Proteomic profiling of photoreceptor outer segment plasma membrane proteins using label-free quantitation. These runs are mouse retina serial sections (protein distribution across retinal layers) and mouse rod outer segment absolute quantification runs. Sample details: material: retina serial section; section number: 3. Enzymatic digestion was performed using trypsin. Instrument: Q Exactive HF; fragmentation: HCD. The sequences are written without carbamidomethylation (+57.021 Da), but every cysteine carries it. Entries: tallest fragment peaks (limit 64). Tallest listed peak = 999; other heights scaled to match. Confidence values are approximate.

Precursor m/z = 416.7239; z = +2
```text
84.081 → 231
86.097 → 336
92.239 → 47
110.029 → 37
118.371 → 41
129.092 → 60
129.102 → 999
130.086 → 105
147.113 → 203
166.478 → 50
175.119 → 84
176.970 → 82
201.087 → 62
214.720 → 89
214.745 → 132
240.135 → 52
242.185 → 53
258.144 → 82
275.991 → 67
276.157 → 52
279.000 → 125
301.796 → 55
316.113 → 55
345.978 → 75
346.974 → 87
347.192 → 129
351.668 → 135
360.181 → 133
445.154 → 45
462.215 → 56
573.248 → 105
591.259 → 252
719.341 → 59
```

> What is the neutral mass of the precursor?
831.433 Da, found by subtracting 1.00728 from the m/z and multiplying the difference by 2.

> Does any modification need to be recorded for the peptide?
No, none.

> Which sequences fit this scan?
{"LKEDAEK": 0.90}

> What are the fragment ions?
147.11	y(1)
276.16	y(2)
347.19	y(3)
462.22	y(4)
591.26	y(5)
360.18	y(6)++
242.19	b(2)
129.10	y(1)-H2O
130.09	y(1)-NH3
258.14	y(2)-H2O
573.25	y(5)-H2O
351.67	y(6)-NH3++
316.11	int(EDA)
445.15	int(EDAE)
84.08	imm(K-NH3)
86.10	imm(L/I)

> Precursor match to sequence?
The calculated value is m/z 416.7242, and the resulting error is -0.7 ppm.

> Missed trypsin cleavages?
After K2; 1 in total.

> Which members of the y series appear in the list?
y1, y2, y3, y4, y5 and y6.